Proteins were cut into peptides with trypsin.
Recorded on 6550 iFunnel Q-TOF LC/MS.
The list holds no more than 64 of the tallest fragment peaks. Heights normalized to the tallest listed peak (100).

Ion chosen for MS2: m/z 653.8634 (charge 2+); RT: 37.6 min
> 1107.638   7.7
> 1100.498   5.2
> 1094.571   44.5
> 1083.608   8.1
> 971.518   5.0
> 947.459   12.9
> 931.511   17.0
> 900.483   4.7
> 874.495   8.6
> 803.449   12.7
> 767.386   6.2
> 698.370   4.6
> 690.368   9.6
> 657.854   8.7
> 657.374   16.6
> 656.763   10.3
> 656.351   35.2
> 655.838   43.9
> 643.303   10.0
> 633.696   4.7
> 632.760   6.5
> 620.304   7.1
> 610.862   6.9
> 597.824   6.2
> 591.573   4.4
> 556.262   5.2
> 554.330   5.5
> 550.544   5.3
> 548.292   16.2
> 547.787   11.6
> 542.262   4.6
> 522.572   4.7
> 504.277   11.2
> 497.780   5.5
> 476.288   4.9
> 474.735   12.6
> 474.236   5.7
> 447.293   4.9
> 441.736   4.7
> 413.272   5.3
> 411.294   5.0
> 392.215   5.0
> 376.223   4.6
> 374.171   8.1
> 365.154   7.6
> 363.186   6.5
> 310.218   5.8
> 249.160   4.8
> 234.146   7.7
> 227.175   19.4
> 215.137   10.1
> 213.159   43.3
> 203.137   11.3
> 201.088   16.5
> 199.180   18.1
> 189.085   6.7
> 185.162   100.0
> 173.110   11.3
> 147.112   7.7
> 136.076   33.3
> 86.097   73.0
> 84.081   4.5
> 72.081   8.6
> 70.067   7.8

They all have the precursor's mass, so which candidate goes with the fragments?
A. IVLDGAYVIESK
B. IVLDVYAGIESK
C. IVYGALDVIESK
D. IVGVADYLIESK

Candidate C.

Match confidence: secure
Matched peaks: {"72.08": "imm V", "84.08": "imm K-NH3", "86.10": "imm L/I", "136.08": "imm Y", "147.11": "y1", "185.16": "a2", "213.16": "b2", "234.15": "y2", "363.19": "y3", "376.22": "b3", "476.29": "a5", "504.28": "b5", "547.79": "y10^2", "690.37": "y6", "803.45": "y7", "874.50": "y8", "931.51": "y9", "1094.57": "y10"}